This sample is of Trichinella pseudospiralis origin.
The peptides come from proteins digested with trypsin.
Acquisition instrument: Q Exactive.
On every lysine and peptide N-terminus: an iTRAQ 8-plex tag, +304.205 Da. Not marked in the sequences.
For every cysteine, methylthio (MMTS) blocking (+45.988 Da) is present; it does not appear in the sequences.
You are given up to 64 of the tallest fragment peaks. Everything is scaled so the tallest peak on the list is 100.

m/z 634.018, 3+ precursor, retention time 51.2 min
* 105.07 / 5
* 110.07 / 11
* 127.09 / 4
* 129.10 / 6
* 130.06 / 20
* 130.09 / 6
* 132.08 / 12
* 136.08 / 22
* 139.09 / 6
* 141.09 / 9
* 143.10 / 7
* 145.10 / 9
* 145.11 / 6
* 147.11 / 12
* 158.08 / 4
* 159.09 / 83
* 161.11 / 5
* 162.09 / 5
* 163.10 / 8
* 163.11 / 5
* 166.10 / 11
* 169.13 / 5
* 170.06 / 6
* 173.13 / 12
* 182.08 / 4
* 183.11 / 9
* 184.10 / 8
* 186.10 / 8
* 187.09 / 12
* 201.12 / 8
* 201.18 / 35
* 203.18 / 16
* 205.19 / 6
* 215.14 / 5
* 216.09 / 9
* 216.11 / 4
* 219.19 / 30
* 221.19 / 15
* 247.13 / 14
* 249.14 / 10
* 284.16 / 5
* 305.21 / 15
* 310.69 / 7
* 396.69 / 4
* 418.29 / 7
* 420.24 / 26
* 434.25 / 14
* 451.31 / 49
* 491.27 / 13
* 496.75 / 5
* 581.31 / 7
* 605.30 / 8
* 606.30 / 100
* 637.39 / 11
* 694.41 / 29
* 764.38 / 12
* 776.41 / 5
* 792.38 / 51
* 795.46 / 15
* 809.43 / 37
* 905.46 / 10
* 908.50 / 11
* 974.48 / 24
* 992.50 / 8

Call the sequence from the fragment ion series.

Given a precursor m/z of 634.018 and a charge of 3+, the neutral mass equals 1899.032 Da.

y ions, from the C-terminus, starting at water plus a proton (19.018):
y1 451.31: +432.29 = K(+304.21)
y2 637.39: +186.08 = W
y3 694.41: +57.02 = G
y4 795.46: +101.05 = T
MH+ exceeds the last y ion by 1104.58, corresponding to a gap, left open

b ladder (N-terminus first), start = proton (1.007):
b1 420.24: +419.23 = D with the terminal +304.21
b2 491.27: +71.03 = A
b3 606.30: +115.03 = D
b4 792.38: +186.08 = W
b5 905.46: +113.08 = L/I
b6 992.50: +87.04 = S

b 992.50 plus y 795.46 differs from the neutral mass plus two protons by 113.09 = L/I

The matched sequence, DADWISLTGWK, has a theoretical mass of 1899.035 Da. Telling L from I takes more than these masses.

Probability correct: 0.99
Identified fragments: y_1 at 451.31; y_2 at 637.39; y_3 at 694.41; y_4 at 795.46; b_1 at 420.24; b_2 at 491.27; b_3 at 606.30; b_4 at 792.38; b_5 at 905.46; b_6 at 992.50; y_2-NH3++ at 310.69; b_6-H2O at 974.48; a_4 at 764.38; int(IS-CO) at 173.13; int(IS-H2O) at 183.11; int(IS) at 201.12; int(LT) at 215.14; W immonium at 159.09; tag ion at 305.21